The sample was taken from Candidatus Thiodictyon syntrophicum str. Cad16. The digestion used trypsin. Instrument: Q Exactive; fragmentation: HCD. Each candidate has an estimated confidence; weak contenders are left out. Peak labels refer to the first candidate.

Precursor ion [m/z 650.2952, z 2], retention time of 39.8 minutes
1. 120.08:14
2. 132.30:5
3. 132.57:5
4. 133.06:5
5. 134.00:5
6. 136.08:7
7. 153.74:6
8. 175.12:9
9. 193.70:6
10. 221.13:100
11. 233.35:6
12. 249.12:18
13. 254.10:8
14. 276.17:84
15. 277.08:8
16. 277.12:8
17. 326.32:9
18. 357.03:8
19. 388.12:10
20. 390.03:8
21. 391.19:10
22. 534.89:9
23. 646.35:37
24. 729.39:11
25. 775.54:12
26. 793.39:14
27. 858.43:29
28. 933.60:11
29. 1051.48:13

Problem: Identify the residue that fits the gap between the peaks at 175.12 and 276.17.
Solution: The interval measures 101.05 and matches threonine (T), residue mass 101.05.

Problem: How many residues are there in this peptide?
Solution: 11 amino acid residues.

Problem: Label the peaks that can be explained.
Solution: y(1) +R at 175.12, y(2) +T at 276.17, y(3) +D at 391.19, y(6) +AAL at 646.35, y(7) +M(ox) at 793.39, y(9) +EE at 1051.48, b(2) +TF at 249.12, y(7)-CH4SO at 729.39, y(8)-CH4SO at 858.43, a(2) at 221.13, internal-EM(ox) at 277.08, internal-FE at 277.12, Imm-F at 120.08

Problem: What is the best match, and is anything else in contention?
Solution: TFEEM(ox)AALDTR
Estimated probability: 0.90

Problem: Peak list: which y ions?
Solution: y1, y2, y3, y6, y7 and y9.